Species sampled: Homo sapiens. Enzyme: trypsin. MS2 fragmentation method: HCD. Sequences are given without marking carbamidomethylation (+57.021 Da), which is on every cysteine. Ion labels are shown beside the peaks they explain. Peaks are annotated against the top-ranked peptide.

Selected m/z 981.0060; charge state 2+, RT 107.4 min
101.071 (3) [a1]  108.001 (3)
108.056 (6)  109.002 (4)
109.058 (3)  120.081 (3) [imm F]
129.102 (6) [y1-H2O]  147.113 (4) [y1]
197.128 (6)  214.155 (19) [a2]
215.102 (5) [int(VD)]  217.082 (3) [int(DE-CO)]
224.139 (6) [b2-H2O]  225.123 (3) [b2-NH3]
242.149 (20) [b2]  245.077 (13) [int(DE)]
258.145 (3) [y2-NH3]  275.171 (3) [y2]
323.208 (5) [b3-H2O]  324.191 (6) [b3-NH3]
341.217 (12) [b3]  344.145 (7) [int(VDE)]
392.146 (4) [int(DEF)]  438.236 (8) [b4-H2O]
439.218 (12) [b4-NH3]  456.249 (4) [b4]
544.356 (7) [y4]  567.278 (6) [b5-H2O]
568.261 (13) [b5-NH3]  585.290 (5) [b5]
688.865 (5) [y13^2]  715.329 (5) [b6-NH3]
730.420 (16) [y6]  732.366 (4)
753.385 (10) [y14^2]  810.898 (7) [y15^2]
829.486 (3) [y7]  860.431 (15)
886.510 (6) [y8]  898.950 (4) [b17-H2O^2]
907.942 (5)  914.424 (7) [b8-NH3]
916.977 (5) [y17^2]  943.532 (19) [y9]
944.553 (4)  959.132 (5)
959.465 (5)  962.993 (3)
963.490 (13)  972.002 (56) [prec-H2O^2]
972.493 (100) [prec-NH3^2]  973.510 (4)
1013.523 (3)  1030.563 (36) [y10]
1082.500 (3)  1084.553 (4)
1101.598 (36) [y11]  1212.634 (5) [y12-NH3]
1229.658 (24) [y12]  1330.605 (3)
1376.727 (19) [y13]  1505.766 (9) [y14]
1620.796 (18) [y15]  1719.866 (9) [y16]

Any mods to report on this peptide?
Nope.

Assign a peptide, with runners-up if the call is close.
QLVDEFQASGGVGERLQK
Reliability: very high, 99%
Could also be: nothing close

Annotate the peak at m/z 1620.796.
The peak at m/z 1620.796 is assigned to y15, which represents the last 15 residues (DEFQASGGVGERLQK), charge 1+.